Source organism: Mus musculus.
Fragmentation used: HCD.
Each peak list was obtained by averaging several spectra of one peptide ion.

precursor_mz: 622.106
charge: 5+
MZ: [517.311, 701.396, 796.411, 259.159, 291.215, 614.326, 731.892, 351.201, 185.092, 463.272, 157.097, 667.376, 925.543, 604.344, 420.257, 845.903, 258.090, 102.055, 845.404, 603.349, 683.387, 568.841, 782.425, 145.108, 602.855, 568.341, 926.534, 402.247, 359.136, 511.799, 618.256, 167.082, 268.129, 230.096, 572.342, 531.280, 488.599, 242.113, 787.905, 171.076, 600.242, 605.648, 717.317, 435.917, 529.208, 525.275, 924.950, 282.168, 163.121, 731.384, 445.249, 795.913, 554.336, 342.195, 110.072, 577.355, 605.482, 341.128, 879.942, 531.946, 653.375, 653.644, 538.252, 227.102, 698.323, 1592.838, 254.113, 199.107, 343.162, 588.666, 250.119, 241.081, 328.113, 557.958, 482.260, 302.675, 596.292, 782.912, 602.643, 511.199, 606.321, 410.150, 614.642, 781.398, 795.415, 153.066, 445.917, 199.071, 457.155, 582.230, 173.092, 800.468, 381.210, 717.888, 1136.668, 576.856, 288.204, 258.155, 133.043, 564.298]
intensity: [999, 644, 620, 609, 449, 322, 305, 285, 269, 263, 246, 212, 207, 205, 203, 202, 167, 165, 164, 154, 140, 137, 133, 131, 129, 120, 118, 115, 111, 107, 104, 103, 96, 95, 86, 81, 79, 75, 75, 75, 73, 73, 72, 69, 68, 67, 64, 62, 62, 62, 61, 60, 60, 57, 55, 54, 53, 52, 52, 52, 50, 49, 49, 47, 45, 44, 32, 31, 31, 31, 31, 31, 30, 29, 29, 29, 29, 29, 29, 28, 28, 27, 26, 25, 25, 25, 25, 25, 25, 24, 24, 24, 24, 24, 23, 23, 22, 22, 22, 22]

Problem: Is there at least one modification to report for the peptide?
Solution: Yes. Reportable: an iTRAQ 4-plex tag on the N-terminus, an iTRAQ 4-plex tag on K3, phosphorylation on S8, carbamidomethylation on C13 and an iTRAQ 4-plex tag on K23.

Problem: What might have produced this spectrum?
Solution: (+144.10)-HIK(+144.10)EEPLS(+79.97)EEEPC(+57.02)TSTAVPSPEK(+144.10)
Conf.: confident, 99%

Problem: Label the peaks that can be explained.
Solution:
291.215 → y1
420.257 → y2
517.311 → y3
259.159 → y3^2
604.344 → y4
302.675 → y4^2
701.396 → y5
351.201 → y5^2
800.468 → y6
282.168 → b1
925.543 → b5
463.272 → b5^2
511.799 → b6^2
568.341 → b7^2
845.404 → b11^2
596.292 → b12^3
402.247 → y2-H2O
683.387 → y5-H2O
342.195 → y5-H2O^2
602.855 → b8-H3PO4^2
667.376 → b9-H3PO4^2
731.892 → b10-H3PO4^2
796.411 → b11-H3PO4^2
924.950 → b13-H3PO4^2
157.097 → int PS-CO
167.082 → int PS-H2O
173.092 → int TA
185.092 → int PS
199.107 → int EP-CO
227.102 → int EP
230.096 → int PC(+57.02)-CO
258.090 → int PC(+57.02)
341.128 → int PC(+57.02)T-H2O
359.136 → int PC(+57.02)T
381.210 → int VPSP
618.256 → int PC(+57.02)TSTA
102.055 → E immonium
110.072 → H immonium
133.043 → C(cam) immonium
145.108 → tag ion
568.841 → b7^2 iso1
603.349 → b8-H3PO4^2 iso1
845.903 → b11^2 iso1
926.534 → b5 iso1

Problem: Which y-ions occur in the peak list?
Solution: y1, y2, y3, y4, y5 and y6.

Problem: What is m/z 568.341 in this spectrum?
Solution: The peak at m/z 568.341 belongs to b7^2, i.e. the first 7 residues (HIKEEPL), charge 2+.

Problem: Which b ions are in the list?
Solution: b1, b5, b6, b7, b11 and b12.

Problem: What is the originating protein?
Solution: Nucleolar protein 58 (Nop58, Q6DFW4), residues 502 to 524.